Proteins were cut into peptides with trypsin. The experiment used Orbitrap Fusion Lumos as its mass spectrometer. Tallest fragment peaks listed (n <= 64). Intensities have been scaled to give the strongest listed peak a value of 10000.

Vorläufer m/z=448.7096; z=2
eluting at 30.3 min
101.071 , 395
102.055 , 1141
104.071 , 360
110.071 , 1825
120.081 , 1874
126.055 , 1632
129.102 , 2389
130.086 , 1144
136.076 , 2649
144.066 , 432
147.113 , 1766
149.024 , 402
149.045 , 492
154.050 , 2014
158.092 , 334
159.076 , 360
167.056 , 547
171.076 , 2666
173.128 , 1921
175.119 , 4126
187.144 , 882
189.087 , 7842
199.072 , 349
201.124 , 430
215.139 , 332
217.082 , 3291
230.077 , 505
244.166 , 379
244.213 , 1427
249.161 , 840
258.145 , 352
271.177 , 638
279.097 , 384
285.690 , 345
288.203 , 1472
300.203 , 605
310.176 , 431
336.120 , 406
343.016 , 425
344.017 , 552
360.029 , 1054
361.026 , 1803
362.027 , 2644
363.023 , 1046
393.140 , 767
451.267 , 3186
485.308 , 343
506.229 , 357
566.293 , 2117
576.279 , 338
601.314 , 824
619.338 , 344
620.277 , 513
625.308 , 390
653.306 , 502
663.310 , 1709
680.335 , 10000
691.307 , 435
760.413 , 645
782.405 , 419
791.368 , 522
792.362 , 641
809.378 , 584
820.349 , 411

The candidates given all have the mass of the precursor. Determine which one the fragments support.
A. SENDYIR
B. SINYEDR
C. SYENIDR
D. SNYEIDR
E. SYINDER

(A)

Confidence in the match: 0.99
Explained peaks:
y1	175.119
y2	288.203
y3	451.267
y4	566.293
y5	680.335
y6	809.378
b2	217.082
y1-NH3	158.092
y2-NH3	271.177
y5-NH3	663.310
y6-H2O	791.368
b2-H2O	199.072
a2	189.087
ND internal	230.077
DY internal	279.097
NDY internal	393.140
immonium E	102.055
immonium Y	136.076